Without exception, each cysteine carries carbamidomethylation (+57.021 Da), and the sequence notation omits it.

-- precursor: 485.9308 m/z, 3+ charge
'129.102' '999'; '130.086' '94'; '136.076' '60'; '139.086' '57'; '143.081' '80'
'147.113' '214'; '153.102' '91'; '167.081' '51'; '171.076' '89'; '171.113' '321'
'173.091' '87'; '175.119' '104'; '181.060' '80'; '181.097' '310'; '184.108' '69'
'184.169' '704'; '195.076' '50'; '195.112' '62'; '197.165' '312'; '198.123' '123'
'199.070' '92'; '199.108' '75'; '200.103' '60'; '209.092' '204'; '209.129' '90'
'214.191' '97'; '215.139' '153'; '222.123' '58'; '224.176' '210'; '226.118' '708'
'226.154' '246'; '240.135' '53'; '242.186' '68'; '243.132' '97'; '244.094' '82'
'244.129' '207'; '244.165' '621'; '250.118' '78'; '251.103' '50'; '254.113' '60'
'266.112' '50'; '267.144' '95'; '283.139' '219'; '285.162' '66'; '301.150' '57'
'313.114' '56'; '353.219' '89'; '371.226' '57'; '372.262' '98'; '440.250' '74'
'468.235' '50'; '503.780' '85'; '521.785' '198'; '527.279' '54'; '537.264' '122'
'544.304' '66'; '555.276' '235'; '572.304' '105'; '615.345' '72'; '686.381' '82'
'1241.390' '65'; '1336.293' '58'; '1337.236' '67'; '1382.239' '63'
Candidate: KIESNPTAAGDKPK
P(correct): 0.99
Mods: none
Chemical formula: C62H106N18O22
Theoretical neutral mass: 1454.7729 Da
Precursor error: -1.6 ppm
Matched intensity: 49%
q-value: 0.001
Taxon: Mytilus galloprovincialis
Residues whose order the peaks leave open: K1-I2, S4-N5, P6-T7, G10-D11
Fragment assignments: 129.102 -> y1-H2O; 130.086 -> y1-NH3; 147.113 -> y1; 200.103 -> int AAG; 214.191 -> a2; 224.176 -> b2-H2O; 226.118 -> int TAA-H2O; 226.154 -> y2-H2O; 242.186 -> b2; 244.094 -> int AGD; 244.129 -> int TAA; 244.165 -> y2; 301.150 -> int GDK; 353.219 -> b3-H2O; 371.226 -> b3; 372.262 -> y3; 440.250 -> b4-H2O; 527.279 -> y5-NH3; 544.304 -> y5; 555.276 -> b5-NH3; 572.304 -> b5; 615.345 -> y6; 686.381 -> y7

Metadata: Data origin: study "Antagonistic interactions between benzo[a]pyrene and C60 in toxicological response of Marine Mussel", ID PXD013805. Sample organism: Mytilus galloprovincialis. Recorded for this sample: material: digestive gland. Proteins were proteolysed with trypsin. Acquisition instrument: LTQ Orbitrap Velos.